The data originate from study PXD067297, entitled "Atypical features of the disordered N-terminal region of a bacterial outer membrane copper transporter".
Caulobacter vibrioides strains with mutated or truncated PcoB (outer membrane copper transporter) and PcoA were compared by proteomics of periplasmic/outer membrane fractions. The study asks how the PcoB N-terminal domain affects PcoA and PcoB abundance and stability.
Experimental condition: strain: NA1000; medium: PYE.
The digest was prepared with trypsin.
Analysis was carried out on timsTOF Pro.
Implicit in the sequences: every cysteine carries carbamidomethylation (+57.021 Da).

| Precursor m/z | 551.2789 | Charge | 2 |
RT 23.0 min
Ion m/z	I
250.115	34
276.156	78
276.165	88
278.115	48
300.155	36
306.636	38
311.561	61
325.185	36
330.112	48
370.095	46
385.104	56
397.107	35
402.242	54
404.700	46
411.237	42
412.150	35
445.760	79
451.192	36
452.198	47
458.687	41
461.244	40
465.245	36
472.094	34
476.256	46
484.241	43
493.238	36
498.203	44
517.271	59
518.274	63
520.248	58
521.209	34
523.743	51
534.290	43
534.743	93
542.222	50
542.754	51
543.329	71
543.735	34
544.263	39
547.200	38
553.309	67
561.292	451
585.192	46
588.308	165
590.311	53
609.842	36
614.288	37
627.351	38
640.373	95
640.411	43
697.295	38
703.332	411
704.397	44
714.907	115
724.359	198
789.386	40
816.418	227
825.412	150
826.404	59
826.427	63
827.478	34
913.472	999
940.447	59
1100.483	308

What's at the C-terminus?
Arginine, R.

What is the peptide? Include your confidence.
- TSPLDADAGVR [0.99]

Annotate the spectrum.
300.16 is internal LDA | 402.24 is y4 | 517.27 is y5 | 588.31 is y6 | 703.33 is y7 | 816.42 is y8 | 913.47 is y9

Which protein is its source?
histidine kinase (CCNA_02587, A0A0H3CAX2), residues 471 to 481.

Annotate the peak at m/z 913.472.
m/z: 913.472 | Ion: y9 | Description: the last 9 residues (PLDADAGVR), charge 1+